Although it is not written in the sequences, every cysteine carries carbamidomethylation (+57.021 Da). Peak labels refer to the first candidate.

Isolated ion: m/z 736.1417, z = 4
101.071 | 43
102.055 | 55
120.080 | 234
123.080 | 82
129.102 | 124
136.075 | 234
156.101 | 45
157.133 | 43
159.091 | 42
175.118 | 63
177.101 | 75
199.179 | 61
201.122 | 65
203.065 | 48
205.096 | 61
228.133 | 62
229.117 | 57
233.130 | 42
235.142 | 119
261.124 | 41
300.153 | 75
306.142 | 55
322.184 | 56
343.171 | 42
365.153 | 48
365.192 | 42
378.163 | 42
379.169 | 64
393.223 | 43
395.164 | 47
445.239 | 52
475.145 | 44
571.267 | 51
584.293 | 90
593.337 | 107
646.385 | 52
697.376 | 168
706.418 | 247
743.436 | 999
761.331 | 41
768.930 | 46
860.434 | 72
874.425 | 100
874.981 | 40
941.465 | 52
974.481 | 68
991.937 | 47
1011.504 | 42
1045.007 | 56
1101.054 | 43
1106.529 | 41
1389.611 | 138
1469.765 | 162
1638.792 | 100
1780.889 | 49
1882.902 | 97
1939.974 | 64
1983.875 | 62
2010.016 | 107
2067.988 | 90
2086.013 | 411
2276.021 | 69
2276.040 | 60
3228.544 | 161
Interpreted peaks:
mz,ion
120.080,Imm-F
175.118,y1
177.101,a2
205.096,b2
228.133,int(AGV)
306.142,b3
475.145,int(PDM(ox)D)
646.385,y6
743.436,y7
2067.988,b21-H2O
2086.013,b21
Suggested sequence: GFTAAGVLSAHKIIASSPDM(ox)DLPTVSALR
Confidence: uncertain, 60%
Competing matches: none of these, uncertain, 40%

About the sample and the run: The study's record names Homo sapiens and Mus musculus. Conditions of this sample: method: HCD, Orbitrap MS/MS peak list (MaxQuant). The digesting enzyme was trypsin. Processing: isotope clusters collapsed and converted to charge 1; other peaks left as measured.